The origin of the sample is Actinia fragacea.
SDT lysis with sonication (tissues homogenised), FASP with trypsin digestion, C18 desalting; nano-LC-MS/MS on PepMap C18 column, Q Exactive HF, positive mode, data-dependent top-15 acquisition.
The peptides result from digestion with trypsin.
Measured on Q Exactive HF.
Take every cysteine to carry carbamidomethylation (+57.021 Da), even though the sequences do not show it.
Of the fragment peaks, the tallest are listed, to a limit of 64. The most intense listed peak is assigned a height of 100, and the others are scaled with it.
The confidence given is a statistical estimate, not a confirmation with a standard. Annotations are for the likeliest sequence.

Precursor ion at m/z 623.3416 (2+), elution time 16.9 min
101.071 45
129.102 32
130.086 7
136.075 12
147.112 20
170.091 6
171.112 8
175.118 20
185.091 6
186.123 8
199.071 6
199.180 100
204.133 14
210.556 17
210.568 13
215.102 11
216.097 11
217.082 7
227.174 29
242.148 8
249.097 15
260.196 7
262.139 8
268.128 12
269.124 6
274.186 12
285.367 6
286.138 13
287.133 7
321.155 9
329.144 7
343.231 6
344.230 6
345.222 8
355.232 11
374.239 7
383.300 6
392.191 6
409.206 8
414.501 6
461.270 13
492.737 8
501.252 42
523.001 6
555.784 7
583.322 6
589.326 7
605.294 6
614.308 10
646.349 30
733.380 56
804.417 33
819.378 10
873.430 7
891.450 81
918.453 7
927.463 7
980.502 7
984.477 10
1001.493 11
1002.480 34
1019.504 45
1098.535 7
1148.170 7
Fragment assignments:
y1+: 147.112
y2+: 260.196
y3+: 374.239
y4+: 461.270
y5+: 589.326
y6+: 646.349
y7+: 733.380
y8+: 804.417
y9+: 891.450
y10+: 1019.504
b2+: 227.174
b3+: 355.232
y1-H2O+: 129.102
y1-NH3+: 130.086
y10-H2O+: 1001.493
y10-NH3+: 1002.480
y10-H2O++: 501.252
a2+: 199.180
int. QS: 216.097
int. IQ: 242.148
int. QSA-H2O: 269.124
int. QSA: 287.133
Imm-Q: 101.071
Shortlist: {"LIQSASGQSNLK": "99%"}
Modified residues: none
Elemental formula: C52H92N16O19
Mass error: -3.1 ppm
Cleavages seen: 10 of 11
Observed mass: 1244.669 Da
Order not shown by the fragments: none